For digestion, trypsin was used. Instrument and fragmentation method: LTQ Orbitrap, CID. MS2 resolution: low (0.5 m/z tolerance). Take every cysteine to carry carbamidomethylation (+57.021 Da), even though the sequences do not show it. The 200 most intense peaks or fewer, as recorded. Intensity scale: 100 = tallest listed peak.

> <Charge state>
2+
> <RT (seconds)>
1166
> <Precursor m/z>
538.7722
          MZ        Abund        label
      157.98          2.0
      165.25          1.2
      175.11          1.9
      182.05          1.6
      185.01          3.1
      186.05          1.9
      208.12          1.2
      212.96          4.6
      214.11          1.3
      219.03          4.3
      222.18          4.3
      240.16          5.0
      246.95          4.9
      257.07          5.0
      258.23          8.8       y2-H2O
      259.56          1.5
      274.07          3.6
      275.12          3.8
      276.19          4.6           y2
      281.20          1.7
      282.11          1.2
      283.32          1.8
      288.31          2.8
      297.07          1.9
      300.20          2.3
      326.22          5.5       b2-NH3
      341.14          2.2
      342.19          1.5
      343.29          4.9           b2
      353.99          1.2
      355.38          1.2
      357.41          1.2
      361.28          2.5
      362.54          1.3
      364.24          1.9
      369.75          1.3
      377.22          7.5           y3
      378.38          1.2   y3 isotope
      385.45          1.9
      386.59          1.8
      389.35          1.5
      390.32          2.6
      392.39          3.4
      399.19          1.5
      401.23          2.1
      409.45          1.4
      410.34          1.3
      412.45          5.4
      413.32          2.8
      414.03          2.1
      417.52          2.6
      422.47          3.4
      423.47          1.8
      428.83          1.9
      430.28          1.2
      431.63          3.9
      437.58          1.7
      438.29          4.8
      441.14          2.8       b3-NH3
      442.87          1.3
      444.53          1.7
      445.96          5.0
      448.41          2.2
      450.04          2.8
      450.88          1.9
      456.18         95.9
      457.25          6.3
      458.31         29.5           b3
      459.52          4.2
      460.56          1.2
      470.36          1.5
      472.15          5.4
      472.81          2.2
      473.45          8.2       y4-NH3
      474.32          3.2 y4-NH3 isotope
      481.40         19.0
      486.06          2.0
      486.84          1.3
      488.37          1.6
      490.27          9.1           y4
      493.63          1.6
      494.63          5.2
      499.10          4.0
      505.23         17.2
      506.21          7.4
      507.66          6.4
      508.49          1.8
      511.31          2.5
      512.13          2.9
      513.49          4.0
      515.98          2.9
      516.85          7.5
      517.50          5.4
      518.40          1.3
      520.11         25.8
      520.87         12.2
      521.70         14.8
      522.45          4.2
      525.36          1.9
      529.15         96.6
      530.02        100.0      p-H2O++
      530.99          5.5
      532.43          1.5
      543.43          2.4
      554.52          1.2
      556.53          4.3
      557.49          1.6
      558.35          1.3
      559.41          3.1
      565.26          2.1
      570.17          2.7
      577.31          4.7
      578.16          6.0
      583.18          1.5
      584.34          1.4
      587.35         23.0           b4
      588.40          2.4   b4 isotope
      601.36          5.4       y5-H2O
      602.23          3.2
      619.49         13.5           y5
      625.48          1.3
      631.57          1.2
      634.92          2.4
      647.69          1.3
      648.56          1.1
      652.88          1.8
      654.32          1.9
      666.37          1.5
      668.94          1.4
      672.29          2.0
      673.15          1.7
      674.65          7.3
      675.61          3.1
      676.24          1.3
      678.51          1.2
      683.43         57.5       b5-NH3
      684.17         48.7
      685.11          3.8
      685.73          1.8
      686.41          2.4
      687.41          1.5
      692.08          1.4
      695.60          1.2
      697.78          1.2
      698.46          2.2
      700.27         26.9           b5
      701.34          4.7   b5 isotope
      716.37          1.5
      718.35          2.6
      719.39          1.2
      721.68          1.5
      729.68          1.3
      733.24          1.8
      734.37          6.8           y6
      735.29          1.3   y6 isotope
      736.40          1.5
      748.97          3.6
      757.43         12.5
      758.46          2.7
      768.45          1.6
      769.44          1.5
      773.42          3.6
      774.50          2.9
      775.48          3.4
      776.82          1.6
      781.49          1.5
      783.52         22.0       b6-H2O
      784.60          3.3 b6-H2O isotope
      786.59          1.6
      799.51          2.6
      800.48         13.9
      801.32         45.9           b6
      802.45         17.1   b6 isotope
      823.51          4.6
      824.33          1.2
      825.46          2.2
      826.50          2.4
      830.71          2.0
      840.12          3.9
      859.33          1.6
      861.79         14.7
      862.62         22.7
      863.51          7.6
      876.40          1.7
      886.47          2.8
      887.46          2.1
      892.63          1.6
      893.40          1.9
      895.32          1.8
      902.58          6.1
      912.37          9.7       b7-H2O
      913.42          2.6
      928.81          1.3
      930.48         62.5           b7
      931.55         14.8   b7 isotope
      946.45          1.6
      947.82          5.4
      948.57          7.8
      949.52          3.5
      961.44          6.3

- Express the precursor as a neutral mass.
  The neutral mass is 1075.530 Da, from (m/z − 1.00728) × 2.

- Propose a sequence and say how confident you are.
  WRDELTEK
Reliability: 0.99
Lower-ranked matches: n/a

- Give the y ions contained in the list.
  y2, y3, y4, y5 and y6.

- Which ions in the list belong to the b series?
  b2, b3, b4, b5, b6 and b7.

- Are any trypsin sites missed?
  Yes; the enzyme missed 1, after R2.